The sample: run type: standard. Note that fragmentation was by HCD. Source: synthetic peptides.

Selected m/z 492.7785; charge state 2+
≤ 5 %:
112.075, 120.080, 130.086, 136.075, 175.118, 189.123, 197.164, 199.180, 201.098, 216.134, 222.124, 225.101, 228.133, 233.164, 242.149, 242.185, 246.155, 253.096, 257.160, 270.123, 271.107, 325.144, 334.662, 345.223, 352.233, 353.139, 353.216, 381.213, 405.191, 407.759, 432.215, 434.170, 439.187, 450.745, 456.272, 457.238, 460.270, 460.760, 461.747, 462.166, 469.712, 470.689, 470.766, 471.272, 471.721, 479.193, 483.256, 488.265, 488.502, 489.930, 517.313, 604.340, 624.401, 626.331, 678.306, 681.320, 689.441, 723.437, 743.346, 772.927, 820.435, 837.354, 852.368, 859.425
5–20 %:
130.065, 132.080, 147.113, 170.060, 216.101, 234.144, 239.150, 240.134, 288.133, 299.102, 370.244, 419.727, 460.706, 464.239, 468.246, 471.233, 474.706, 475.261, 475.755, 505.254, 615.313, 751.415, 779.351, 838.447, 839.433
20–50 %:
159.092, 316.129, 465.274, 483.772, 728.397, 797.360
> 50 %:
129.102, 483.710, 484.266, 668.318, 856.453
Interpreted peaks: 147.113 y1 +K, 234.144 y2 +S, 381.213 y3 +F, 468.246 y4 +S, 615.313 y5 +F, 728.397 y6 +L, 856.453 y7 +Q, 257.160 b2 +KQ, 370.244 b3 +L, 517.313 b4 +F, 604.340 b5 +S, 751.415 b6 +F, 838.447 b7 +S, 419.727 b7++, 129.102 y1-H2O, 130.086 y1-NH3, 216.134 y2-H2O, 839.433 y7-NH3, 239.150 b2-H2O, 240.134 b2-NH3, 352.233 b3-H2O, 353.216 b3-NH3, 820.435 b7-H2O, 483.772 precursor-H2O++, 484.266 precursor-NH3++, 242.149 internal QL, 120.080 immonium F
Sequence: KQLFSFSK 99%
Calculated mass: 983.5440 Da
Intensity explained: 48%
Precursor neutral mass: 983.542 Da